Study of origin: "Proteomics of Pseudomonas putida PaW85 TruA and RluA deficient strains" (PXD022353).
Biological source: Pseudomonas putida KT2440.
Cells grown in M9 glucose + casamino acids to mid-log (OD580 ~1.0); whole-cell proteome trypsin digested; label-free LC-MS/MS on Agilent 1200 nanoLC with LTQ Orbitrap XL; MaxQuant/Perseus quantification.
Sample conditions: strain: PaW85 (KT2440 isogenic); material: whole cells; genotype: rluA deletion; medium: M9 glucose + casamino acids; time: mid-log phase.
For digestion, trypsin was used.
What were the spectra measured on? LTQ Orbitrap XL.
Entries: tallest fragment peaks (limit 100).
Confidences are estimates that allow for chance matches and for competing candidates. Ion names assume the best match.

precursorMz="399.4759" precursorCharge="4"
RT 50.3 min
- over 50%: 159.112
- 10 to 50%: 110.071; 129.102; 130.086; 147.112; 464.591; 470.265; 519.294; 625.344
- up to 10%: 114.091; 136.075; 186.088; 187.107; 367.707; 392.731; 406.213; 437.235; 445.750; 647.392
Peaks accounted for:
imm H: 110.071
y1-H2O: 129.102
y1-NH3: 130.086
y1: 147.112
a2: 159.112
b2: 187.107
y6++: 392.731
y3: 406.213
y12+++: 470.265
y4: 519.294
y5: 647.392
Candidate: SVSGRLPNHKLC(cam)VK
ID confidence: fairly high
Modified residues: carbamidomethylation on C12
Monoisotopic mass: 1593.8773 Da
Cleavages seen: 6 of 13
Organism: Pseudomonas putida
Stretches of unproven order: S1-V2, S3-N8, C12-V13